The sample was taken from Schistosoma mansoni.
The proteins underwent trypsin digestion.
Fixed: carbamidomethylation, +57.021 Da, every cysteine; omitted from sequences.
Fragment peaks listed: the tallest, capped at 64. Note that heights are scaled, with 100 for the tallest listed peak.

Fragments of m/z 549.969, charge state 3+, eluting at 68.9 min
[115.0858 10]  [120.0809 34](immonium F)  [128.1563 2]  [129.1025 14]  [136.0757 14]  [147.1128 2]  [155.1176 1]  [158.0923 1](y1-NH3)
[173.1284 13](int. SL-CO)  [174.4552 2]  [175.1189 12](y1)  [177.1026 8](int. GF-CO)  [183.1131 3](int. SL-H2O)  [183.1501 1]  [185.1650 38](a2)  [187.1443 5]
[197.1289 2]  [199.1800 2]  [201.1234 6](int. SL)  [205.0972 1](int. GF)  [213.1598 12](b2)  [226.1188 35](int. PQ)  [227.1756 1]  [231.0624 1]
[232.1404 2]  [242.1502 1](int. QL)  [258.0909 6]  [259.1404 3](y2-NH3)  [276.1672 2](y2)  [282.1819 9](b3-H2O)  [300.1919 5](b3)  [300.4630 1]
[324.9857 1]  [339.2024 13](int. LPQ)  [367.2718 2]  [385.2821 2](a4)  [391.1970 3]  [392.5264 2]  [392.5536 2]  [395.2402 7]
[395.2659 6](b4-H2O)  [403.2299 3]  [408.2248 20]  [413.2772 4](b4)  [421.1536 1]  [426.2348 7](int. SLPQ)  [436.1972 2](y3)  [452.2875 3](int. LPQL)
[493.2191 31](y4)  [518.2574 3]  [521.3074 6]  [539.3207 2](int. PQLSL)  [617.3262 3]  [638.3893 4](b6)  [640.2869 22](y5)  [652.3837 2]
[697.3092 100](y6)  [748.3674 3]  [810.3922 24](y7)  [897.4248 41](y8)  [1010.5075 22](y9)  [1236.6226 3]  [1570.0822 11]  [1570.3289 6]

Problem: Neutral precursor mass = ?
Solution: (m/z − 1.00728) × 3 = 1646.885 Da.

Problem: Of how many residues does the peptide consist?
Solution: 15 residues.

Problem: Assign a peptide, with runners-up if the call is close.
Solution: LVSLPQLSLGFGCTR
Chance of being right: 0.99